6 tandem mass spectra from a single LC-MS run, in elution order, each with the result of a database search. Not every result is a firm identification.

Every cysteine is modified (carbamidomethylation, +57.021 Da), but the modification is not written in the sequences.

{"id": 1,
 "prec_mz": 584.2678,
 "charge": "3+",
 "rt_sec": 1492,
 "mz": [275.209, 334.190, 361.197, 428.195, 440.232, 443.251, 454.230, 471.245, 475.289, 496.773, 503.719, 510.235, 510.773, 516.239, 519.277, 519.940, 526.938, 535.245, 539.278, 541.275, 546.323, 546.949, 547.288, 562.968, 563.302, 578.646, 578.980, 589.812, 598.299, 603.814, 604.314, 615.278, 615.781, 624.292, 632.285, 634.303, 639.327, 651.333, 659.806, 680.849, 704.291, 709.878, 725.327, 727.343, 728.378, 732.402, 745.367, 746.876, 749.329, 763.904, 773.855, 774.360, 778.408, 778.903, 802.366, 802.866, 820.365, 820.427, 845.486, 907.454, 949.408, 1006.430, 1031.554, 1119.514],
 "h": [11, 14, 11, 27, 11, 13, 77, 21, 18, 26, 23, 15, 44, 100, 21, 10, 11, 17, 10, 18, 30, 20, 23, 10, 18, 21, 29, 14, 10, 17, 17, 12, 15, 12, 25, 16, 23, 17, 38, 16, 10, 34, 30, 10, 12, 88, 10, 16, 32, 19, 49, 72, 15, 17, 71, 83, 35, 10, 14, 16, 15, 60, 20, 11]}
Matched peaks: 516.239 y14+++, 802.866 y15++ isotope, 774.360 y14++ isotope, 802.366 y15++, 1006.430 y9, 773.855 y14++, 659.806 y12++, 820.365 y7, 749.329 y6, 725.327 y13++, 428.195 PMAQ internal, 632.285 b6, 503.719 y9++, 519.277 y4, 535.245 y15+++, 634.303 y5, 949.408 y8, 615.781 y11-NH3++, 624.292 y11++, 1119.514 y10, 275.209 y2, 598.299 PMAQIG internal, 745.367 b7
Interpretation: FGPMAQIGEADDEDKK 0.99
Calculated monoisotopic mass: 1749.7880 Da
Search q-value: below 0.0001
Stretches of unproven order: E13-D14

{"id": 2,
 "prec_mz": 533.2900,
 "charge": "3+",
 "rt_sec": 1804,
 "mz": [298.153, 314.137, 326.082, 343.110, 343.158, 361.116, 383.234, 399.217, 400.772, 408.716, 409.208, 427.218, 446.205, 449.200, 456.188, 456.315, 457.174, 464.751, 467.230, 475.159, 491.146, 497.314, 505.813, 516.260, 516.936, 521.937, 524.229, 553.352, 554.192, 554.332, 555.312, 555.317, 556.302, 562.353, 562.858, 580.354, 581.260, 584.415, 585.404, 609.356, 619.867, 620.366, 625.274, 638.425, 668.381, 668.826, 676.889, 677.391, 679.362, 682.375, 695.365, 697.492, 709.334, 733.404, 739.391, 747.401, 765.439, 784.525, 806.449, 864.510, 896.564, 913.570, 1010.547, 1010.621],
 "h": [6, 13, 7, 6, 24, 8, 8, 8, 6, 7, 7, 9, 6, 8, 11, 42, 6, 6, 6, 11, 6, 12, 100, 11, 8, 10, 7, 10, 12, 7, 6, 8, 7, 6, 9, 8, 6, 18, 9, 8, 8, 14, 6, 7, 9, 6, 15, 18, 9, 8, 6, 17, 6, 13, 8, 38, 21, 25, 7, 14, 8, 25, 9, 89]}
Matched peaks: 505.813 y9++, 1010.621 y9, 456.315 y4, 784.525 y7, 913.570 y8, 343.158 NDL internal, 584.415 y5, 677.391 y12++ isotope, 697.492 y6, 676.889 y12++, 733.404 y13-H2O++, 475.159 b4, 553.352 y10-H2O++, 668.381 y12-NH3++, 427.218 LPES internal, 619.867 y11++, 361.116 MND internal, 562.353 y10++, 555.312 PESLK internal
Interpretation: NMNDLPESLKPIVK 0.50; else NMNDLPESIKPIVK 0.50
These differ only by I and L, which have the same mass.

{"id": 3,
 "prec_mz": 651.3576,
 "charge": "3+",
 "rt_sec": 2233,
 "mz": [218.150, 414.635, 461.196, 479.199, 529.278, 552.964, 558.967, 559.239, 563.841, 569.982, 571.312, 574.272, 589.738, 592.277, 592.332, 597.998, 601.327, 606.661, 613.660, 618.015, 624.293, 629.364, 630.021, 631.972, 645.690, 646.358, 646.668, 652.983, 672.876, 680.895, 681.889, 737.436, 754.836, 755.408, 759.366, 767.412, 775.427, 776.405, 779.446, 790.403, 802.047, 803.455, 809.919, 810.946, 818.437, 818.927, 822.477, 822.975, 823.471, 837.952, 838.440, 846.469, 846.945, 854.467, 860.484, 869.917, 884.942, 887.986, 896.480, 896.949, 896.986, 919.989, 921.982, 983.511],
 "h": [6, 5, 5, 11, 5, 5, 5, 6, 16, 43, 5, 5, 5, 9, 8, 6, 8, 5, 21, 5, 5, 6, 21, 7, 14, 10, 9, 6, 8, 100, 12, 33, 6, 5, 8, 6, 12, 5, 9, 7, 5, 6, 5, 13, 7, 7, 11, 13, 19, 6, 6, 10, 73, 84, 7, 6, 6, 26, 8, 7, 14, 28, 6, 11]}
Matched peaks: 680.895 y11++, 854.467 y14++, 569.982 y14+++, 737.436 y12++, 919.989 y15++, 887.986 y15-CH4SO++, 613.660 y15+++, 630.021 prec-CH4SO+++, 823.471 b14-H2O++ isotope, 563.841 y9++, 645.690 prec-NH3+++, 810.946 y13++, 822.975 b14-H2O++, 775.427 b13++, 479.199 b4, 822.477 y14-CH4SO++, 592.277 b5, 461.196 b4-H2O, 574.272 b5-H2O
Interpretation: IMSM[Oxidation]LPHRPPFLLIDR 0.90
Calculated monoisotopic mass: 1951.0536 Da
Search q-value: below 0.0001
Stretches of unproven order: P6-H7, R8-L13, I14-R16

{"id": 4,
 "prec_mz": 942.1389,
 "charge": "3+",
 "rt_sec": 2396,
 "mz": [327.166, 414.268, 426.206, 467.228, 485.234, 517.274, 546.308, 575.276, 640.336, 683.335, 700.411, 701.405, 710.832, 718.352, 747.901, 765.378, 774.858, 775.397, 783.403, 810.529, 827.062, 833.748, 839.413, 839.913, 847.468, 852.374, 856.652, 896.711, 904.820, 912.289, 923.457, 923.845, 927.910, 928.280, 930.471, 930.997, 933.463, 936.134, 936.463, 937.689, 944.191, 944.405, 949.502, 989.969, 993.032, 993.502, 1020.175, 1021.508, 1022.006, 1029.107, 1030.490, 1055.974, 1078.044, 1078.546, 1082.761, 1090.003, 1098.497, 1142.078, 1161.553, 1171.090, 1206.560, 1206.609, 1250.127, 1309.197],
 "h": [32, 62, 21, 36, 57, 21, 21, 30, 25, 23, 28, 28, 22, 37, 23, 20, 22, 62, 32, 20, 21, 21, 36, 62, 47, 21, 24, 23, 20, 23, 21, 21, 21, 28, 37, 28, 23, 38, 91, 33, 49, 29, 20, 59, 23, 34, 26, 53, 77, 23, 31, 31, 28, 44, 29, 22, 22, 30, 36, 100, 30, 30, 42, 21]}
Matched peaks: 936.463 prec-NH3+++, 1022.006 y19++ isotope, 414.268 y4, 839.913 b18++ isotope, 485.234 b6, 1021.508 y19++, 847.468 y8, 1078.546 y20++ isotope, 936.134 prec-H2O+++, 718.352 b16++, 839.413 b18++, 467.228 b6-H2O, 327.166 b4, 783.403 b9, 575.276 b13++, 1142.078 y21++, 1078.044 y20++, 700.411 y7, 1090.003 b22-NH3++, 517.274 y9++, 765.378 b9-H2O
Interpretation: GPTASAGQLGATHSQALENWFANTPGLK 0.90
Calculated monoisotopic mass: 2823.3940 Da
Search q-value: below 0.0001
Stretches of unproven order: G1-A4, S5-A6, G10-H13, S14-A16, L17-E18, A22-T24, P25-K28

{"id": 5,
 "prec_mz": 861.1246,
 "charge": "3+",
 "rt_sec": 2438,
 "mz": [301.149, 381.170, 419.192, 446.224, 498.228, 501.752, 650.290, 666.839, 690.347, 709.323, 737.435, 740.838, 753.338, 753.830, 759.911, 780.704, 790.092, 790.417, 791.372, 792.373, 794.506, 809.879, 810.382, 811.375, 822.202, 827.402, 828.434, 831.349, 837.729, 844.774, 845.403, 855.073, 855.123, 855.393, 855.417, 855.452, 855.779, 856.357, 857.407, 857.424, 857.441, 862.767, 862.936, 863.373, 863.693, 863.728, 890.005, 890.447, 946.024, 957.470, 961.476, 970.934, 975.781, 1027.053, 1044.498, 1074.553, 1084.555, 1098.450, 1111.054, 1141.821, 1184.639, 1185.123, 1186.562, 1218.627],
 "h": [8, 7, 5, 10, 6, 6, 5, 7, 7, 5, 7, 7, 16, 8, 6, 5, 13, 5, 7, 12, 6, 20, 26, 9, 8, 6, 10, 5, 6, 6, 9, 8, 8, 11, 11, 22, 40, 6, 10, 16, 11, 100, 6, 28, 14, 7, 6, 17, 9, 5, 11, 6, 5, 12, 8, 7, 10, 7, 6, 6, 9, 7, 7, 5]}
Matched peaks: 855.779 prec-NH3+++ isotope, 855.452 prec-NH3+++, 790.092 y20+++, 1027.053 y17++, 1084.555 y18++, 1184.639 y20++, 855.123 prec-H2O+++, 301.149 b3
Interpretation: VNSIDYLMKPIDKSELEFALQK 0.60

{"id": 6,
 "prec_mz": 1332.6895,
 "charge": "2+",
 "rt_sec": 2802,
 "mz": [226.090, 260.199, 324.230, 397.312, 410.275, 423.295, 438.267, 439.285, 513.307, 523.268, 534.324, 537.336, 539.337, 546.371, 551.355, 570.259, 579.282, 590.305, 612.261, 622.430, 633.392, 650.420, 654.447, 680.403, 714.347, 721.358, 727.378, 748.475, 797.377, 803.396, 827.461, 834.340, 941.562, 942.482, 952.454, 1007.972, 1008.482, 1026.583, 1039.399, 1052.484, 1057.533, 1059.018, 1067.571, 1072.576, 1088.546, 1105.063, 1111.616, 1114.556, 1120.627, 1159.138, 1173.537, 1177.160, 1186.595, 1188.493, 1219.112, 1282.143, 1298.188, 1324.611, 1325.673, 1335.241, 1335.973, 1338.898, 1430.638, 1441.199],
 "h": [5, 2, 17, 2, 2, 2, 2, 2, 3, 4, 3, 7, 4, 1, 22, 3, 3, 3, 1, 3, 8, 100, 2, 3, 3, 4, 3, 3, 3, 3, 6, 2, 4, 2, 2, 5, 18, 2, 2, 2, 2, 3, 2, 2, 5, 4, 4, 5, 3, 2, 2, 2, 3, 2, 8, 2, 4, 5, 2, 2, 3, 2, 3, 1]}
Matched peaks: 650.420 b6, 551.355 b5, 324.230 LPI internal, 633.392 b6-NH3, 1219.112 y22++, 827.461 y7, 1007.972 y18++, 1111.616 y10, 1105.063 y20-H2O++, 534.324 b5-NH3, 622.430 a6, 680.403 y6, 410.275 a4, 1057.533 y19++, 260.199 y2, 423.295 PIIV internal, 438.267 b4, 1325.673 y12-H2O
Interpretation: NLPIIVPGWEDSTMGNIFASYVIK 0.90
Calculated monoisotopic mass: 2663.3669 Da
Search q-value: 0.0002
Stretches of unproven order: N1-L2, P3-I4, P7-M14, G15-I17, A19-V22, I23-K24

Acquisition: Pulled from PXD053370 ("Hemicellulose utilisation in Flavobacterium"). Origin (species): Flavobacterium sp. F52. Protease: trypsin. Data acquired on Orbitrap Fusion.